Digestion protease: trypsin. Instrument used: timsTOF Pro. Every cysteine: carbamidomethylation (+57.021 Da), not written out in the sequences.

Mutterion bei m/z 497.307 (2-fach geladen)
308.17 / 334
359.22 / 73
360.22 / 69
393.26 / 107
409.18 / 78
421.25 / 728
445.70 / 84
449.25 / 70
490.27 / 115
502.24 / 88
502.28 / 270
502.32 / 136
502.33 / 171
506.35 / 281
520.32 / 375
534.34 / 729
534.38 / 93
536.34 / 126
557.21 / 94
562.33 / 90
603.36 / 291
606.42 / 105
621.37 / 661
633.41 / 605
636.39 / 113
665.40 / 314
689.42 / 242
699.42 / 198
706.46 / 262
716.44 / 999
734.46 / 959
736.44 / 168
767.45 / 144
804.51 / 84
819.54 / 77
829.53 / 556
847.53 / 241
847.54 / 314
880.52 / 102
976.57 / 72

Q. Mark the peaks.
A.
308.17	internal LGH
393.26	a4
421.25	b4
506.35	a5
534.34	b5
633.41	b6
706.46	a7
716.44	b7-H2O
734.46	b7
767.45	y7
819.54	a8
829.53	b8-H2O
847.54	b8
880.52	y8

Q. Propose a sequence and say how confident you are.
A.
1) LLGHLVTLQ 99%